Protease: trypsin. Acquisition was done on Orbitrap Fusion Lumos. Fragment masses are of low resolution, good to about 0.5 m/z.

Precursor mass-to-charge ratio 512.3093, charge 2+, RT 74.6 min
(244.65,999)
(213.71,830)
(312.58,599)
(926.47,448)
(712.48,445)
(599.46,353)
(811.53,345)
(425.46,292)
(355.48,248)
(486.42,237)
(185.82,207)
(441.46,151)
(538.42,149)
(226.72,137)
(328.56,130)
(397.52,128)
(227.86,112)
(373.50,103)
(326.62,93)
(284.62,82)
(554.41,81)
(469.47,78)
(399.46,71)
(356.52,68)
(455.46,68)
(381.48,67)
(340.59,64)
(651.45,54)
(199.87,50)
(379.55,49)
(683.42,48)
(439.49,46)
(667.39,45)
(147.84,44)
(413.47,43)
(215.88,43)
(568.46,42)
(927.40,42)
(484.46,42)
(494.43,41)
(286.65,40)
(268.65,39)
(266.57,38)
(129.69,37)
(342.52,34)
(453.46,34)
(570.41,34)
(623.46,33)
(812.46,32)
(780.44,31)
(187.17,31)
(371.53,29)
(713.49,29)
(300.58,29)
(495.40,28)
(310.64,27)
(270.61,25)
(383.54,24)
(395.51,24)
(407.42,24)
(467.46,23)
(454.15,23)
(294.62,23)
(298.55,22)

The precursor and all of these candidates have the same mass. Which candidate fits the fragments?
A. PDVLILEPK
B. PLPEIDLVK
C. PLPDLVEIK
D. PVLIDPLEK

A

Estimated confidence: very strong, 99%
Peak identities: y3 (373.50), b4-H2O (407.42), b4 (425.46), y4 (486.42), b5 (538.42), y5 (599.46), b6 (651.45), y6 (712.48), y6 13C (713.49), b7 (780.44), y7 (811.53), y7 13C (812.46), y8 (926.47), y8 13C (927.40)